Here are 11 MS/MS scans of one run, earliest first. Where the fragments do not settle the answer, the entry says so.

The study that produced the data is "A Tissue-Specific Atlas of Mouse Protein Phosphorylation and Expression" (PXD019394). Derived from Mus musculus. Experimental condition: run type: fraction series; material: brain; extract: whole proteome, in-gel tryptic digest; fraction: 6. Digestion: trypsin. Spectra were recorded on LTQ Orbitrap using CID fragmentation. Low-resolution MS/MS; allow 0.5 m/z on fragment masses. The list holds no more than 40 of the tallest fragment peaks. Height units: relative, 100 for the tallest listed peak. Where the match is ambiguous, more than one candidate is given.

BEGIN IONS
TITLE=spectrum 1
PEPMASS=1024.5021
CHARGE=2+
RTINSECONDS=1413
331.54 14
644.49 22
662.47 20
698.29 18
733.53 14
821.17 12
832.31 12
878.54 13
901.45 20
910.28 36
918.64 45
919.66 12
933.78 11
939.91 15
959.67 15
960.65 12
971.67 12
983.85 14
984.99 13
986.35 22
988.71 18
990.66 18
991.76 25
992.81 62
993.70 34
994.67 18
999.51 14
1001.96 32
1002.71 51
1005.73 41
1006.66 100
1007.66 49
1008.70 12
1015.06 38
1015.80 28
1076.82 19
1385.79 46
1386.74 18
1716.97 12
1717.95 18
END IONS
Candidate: AVNTAPVPGQTPHDESDRR as its M+1 isotope (25%); or AVNTAPVPGQ[Deamidated]TPHDESDRR (25%)
A deamidated peptide is hard to tell from a heavier isotope of the unmodified one.
Neutral mass: 2046.990 Da (M+1 peak)
Ion assignments (best match):
662.47: y5
698.29: y12^2
733.53: b8-NH3
988.71: y18^2
1015.06: precursor-H2O^2
1015.80: precursor-NH3^2
1385.79: b14
1386.74: b14 iso1
1716.97: b17

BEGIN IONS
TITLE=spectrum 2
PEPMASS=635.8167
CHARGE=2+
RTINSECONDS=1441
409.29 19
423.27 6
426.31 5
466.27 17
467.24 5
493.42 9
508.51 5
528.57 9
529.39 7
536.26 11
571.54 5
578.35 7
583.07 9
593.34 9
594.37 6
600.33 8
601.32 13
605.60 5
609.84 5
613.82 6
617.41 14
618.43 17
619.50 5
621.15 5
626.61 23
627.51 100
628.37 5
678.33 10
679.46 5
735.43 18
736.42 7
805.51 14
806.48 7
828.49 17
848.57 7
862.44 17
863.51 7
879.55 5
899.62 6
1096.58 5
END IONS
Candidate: DVAHLGPDPH[Carbamidomethyl]R (35%); or DVAHLGPD[Carbamidomethyl]PHR (35%)
Too few site-determining ions to place the modification firmly.
Neutral mass: 1269.619 Da
Ion assignments (best match):
423.27: b4
466.27: y3
467.24: y3 iso1
493.42: y8^2
536.26: b5
578.35: y10^2
593.34: b6
678.33: y5
679.46: y5 iso1
735.43: y6
736.42: y6 iso1
805.51: b8
806.48: b8 iso1
848.57: y7
1096.58: b10

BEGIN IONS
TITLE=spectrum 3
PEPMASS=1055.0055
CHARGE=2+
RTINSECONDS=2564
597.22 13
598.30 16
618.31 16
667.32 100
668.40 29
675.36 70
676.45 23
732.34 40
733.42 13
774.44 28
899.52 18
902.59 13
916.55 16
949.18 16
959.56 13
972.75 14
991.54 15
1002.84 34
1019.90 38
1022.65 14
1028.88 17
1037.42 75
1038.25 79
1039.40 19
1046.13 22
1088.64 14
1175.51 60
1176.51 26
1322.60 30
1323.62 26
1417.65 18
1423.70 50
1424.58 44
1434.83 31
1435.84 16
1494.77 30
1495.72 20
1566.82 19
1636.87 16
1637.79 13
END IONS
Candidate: QTTAAAAATFSE[Carbamidomethyl]QVGGGSGGAGR (40%)
Neutral mass: 2107.996 Da
Ion assignments:
597.22: b7-H2O
598.30: b7-NH3
618.31: y8
675.36: y9
676.45: y9 iso1
774.44: y10
902.59: y11
916.55: b10-H2O
1046.13: precursor-H2O^2
1088.64: y12
1175.51: y13
1176.51: y13 iso1
1322.60: y14
1323.62: y14 iso1
1417.65: b14-NH3
1423.70: y15
1424.58: y15 iso1
1434.83: b14
1435.84: b14 iso1
1494.77: y16
1495.72: y16 iso1
1636.87: y18
1637.79: y18 iso1

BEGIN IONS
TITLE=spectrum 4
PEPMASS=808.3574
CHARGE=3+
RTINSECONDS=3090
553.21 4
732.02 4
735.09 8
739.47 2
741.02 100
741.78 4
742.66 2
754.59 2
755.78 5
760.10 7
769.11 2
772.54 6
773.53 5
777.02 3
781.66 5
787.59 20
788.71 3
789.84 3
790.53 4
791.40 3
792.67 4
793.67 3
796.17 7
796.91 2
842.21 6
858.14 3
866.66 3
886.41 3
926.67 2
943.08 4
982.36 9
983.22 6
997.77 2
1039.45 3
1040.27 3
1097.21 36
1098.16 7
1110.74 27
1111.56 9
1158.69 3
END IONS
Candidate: TTPEYVFHC[Carbamidomethyl]QSSVM[Oxidation]SVC[Carbamidomethyl]FAR as its M+1 isotope (60%)
Neutral mass: 2422.050 Da (M+1 peak)
Ion assignments:
553.21: y4
735.09: y18-H2O^3 or y18-NH3^3
739.47: y6
741.02: y18^3
886.41: y7
1110.74: y18^2

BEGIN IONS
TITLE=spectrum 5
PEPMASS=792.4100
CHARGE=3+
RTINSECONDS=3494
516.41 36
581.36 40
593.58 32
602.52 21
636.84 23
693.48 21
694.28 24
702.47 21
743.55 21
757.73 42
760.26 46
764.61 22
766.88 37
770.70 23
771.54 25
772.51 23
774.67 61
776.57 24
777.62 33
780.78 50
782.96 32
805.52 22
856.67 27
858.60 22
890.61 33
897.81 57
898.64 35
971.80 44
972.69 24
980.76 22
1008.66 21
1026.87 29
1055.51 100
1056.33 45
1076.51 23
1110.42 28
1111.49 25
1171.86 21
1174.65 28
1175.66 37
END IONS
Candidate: HQSLDSHPETASIDLNLVLER as its M+1 isotope (75%)
Neutral mass: 2374.208 Da (M+1 peak)
Ion assignments:
516.41: y4
581.36: b5
602.52: b11^2
636.84: b12-H2O^2
693.48: b13-H2O^2
702.47: b13^2
743.55: y6
760.26: b14^2
776.57: y14-H2O^2
805.52: b7
856.67: y7
897.81: y16^2
971.80: y8
972.69: y8 iso1
1055.51: y19^2
1171.86: y10

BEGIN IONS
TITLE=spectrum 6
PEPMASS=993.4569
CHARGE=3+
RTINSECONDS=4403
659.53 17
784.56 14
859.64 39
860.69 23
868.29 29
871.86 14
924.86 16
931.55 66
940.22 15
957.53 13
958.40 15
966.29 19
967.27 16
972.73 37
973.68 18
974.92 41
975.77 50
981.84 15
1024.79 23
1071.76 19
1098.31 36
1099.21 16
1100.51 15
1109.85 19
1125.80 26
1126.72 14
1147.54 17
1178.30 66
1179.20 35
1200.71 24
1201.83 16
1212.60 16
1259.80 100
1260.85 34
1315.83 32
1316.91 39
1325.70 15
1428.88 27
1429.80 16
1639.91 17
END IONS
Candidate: GEC[Carbamidomethyl]LYC[Carbamidomethyl]FVTLC[Carbamidomethyl]DGHTFSPTLTEELK as its M+1 isotope (90%)
Formula: C130H197N31O43S3; Explained intensity: 40%; Neutral mass: 2977.349 Da (M+1 peak)
Ion assignments:
868.29: y15^2
924.86: y16^2
931.55: y23^3
974.92: y17^2
1024.79: y18^2 or b17^2
1098.31: y19^2
1147.54: y10-NH3
1178.30: y20^2
1259.80: y21^2
1315.83: y22^2

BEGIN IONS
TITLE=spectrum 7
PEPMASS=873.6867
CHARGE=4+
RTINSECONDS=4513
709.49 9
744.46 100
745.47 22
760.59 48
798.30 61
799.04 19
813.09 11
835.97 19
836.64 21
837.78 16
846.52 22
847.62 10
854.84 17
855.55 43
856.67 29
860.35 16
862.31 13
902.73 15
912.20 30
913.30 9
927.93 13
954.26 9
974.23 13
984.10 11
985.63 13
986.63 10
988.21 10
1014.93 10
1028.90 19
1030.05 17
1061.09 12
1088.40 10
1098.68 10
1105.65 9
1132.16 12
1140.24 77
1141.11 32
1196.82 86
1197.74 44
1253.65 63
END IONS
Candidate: VLHPPPDQENVQYADLDFEAILLQPSNSPDK as its M+2 isotope (35%); or VLHPPPDQEN[Deamidated]VQYADLDFEAILLQPSNSPDK as its M+1 isotope (15%)
A deamidated peptide is hard to tell from a heavier isotope of the unmodified one.
Neutral mass: 3490.718 Da (M+2 peak)
Ion assignments (best match):
744.46: y7
745.47: y7 iso1
985.63: y9
986.63: y9 iso1
1098.68: y10
1140.24: b20^2
1196.82: b21^2

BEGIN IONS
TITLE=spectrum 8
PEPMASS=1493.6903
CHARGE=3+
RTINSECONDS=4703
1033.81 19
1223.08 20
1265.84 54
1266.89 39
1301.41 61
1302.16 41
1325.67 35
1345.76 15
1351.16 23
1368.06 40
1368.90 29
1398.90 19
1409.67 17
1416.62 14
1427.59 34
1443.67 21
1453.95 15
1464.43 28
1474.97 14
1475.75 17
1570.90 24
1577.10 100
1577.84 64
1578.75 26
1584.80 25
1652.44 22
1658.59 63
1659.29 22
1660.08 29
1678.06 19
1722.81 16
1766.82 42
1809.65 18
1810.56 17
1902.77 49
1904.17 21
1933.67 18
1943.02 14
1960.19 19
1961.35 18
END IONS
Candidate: VVSC[Carbamidomethyl]LDWSSQYPELLVASYNNN[Deamidated]EEAPHEPDGVALVWNM[Oxidation]K as its M+1 isotope (30%); or VVSC[Carbamidomethyl]LDWSSQYPELLVASYNN[Deamidated]NEEAPHEPDGVALVWNM[Oxidation]K as its M+1 isotope (30%); or VVSC[Carbamidomethyl]LDWSSQYPELLVASYN[Deamidated]NNEEAPHEPDGVALVWNM[Oxidation]K as its M+1 isotope (30%)
Protein match: Cytoplasmic dynein 1 intermediate chain 2 (Dync1i2, O88487); Neutral mass: 4478.049 Da (M+1 peak)
Ion assignments (best match):
1265.84: y22^2
1301.41: y23^2
1325.67: b11
1351.16: y24^2
1427.59: y37^3
1464.43: y26^2
1577.10: y28^2
1658.59: y29^2
1722.81: y30^2
1766.82: y31^2
1809.65: y32^2
1902.77: y33^2
1943.02: b35^2
1960.19: y34^2

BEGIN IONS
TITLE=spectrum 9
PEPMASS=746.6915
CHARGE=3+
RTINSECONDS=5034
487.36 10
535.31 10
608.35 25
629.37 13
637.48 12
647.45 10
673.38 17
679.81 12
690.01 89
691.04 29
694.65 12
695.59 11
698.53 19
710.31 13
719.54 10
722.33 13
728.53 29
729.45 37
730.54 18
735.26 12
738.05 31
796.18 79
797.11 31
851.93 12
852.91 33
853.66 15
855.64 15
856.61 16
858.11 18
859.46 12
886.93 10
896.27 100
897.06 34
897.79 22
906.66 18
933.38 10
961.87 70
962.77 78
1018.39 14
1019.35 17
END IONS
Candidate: DSLMSLVLYNMDLSDDHIR as its M+1 isotope (60%); or DSLMSLVLYN[Deamidated]MDLSDDHIR (30%)
A deamidated peptide is hard to tell from a heavier isotope of the unmodified one.
Protein match: Protein zer-1 homolog (Zer1, Q80ZJ6); Neutral mass: 2237.053 Da (M+1 peak)
Ion assignments (best match):
608.35: y10^2
629.37: b6-H2O
647.45: b6
690.01: y11^2
796.18: y13^2
852.91: y14^2
859.46: b8
896.27: y15^2
961.87: y16^2
1018.39: y17^2

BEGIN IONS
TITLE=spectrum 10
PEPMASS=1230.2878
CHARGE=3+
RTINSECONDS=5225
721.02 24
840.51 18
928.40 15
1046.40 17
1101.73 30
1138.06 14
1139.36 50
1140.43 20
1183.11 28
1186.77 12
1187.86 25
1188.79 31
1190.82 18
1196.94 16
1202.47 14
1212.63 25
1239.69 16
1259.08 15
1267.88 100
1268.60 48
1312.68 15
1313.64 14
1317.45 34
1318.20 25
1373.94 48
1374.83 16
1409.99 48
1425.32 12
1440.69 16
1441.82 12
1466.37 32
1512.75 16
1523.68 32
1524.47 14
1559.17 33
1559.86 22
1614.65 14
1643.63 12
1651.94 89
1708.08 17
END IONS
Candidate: SWLGQADLALVGLSADHVWLDKPLFDQ[Deamidated]AESSYR (25%)
Neutral mass: 3687.842 Da
Ion assignments:
928.40: y15^2
1046.40: y17^2
1101.73: y30^3
1139.36: y19^2 or y31^3
1183.11: y20^2
1188.79: b22^2
1239.69: y21^2
1259.08: y22-H2O^2
1267.88: y22^2
1317.45: y23^2
1373.94: y24^2
1409.99: y25^2
1466.37: y26^2
1523.68: y27^2
1559.17: y28^2
1651.94: y30^2

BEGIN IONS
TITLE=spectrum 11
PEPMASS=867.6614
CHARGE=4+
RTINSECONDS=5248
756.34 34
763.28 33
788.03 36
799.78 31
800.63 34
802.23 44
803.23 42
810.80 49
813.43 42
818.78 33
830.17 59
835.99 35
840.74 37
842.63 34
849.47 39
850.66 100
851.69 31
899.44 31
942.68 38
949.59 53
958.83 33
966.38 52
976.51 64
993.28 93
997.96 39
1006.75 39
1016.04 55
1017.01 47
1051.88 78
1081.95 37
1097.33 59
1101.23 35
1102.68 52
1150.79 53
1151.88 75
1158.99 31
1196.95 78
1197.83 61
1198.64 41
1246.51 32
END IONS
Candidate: QHALAEGLTEEEYQAFLVYAAGVYSNMGNYK as its M+1 isotope (20%); or QHALAEGLTEEEYQ[Deamidated]AFLVYAAGVYSNMGNYK (15%); or Q[Deamidated]HALAEGLTEEEYQAFLVYAAGVYSNMGNYK (15%)
Neutral mass: 3466.616 Da (M+1 peak)
Ion assignments (best match):
813.43: y7
835.99: b15^2
976.51: y8
1097.33: b19^2